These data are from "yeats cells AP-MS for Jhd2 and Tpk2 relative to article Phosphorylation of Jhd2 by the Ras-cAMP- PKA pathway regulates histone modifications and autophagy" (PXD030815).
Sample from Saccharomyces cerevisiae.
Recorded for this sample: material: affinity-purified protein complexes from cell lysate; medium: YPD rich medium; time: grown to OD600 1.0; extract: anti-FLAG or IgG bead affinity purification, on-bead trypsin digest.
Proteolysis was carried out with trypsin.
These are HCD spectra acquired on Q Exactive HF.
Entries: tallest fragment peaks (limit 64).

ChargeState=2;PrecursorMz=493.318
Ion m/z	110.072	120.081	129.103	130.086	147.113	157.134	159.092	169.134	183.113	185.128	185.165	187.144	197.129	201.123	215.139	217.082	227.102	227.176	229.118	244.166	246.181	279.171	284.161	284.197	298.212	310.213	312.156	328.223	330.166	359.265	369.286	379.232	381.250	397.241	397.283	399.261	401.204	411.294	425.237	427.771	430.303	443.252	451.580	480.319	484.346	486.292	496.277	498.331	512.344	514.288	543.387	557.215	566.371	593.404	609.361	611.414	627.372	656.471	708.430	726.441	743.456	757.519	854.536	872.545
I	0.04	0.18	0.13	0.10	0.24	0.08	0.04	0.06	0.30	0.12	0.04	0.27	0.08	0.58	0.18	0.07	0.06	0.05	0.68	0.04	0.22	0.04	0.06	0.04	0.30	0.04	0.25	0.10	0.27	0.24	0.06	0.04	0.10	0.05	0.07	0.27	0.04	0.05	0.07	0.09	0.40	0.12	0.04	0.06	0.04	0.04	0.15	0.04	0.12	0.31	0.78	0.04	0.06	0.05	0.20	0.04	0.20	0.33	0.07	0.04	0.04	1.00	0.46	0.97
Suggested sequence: IDTILALVK, probability 0.99
Molecular formula: C46H84N10O13
Explained intensity: 80%
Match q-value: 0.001
Protein: Pyruvate decarboxylase isozyme 1 (PDC1, P06169)
Taxon: Saccharomyces cerevisiae
Peptide ends: one end was not made by the enzyme
Stretches of unproven order: none
Fragment matches:
- 129.103: y1-H2O
- 130.086: y1-NH3
- 147.113: y1
- 157.134: internal LA-CO
- 185.128: internal LA
- 187.144: internal TI-CO
- 197.129: internal TI-H2O
- 201.123: a2
- 215.139: internal TI
- 217.082: internal DT
- 227.176: internal IL
- 229.118: b2
- 246.181: y2
- 284.197: internal ALV
- 298.212: internal ILA
- 310.213: internal TIL-H2O
- 312.156: b3-H2O
- 328.223: internal TIL
- 330.166: b3
- 359.265: y3
- 397.283: internal LALV
- 399.261: internal TILA
- 411.294: internal ILAL
- 425.237: b4-H2O
- 427.771: y8-H2O 2+
- 430.303: y4
- 443.252: b4
- 543.387: y5
- 609.361: b6-H2O
- 627.372: b6
- 656.471: y6
- 757.519: y7
- 854.536: y8-H2O
- 872.545: y8